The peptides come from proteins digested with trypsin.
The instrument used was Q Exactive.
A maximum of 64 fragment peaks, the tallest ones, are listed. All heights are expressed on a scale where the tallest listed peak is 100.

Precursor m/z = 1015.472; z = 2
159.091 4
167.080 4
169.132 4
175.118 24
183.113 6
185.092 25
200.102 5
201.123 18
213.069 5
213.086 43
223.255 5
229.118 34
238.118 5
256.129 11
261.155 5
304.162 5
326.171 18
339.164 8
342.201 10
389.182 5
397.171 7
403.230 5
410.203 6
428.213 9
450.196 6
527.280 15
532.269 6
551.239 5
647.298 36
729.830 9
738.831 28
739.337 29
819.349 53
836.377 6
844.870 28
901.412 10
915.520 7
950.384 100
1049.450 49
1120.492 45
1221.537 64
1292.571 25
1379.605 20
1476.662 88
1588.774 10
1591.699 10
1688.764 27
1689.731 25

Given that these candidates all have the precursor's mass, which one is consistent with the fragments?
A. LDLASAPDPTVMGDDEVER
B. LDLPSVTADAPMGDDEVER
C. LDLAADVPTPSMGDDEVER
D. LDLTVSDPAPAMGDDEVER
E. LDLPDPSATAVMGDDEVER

LDLPDPSATAVMGDDEVER, candidate E.

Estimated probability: 99%
Fragment annotation: 167.080 [internal PS-H2O]; 175.118 [y1]; 185.092 [internal PS]; 201.123 [a2]; 213.086 [internal PD]; 229.118 [b2]; 238.118 [internal PSA-H2O]; 256.129 [internal PSA]; 304.162 [y2]; 326.171 [internal DLP]; 342.201 [b3]; 397.171 [internal PDPS]; 403.230 [y3]; 428.213 [internal PSATA]; 527.280 [internal PSATAV]; 532.269 [y4]; 647.298 [y5]; 729.830 [y14-H2O++]; 738.831 [y14++]; 739.337 [y14++ M+1]; 819.349 [y7]; 844.870 [y16++]; 901.412 [y17++]; 950.384 [y8]; 1049.450 [y9]; 1120.492 [y10]; 1221.537 [y11]; 1292.571 [y12]; 1379.605 [y13]; 1476.662 [y14]; 1591.699 [y15]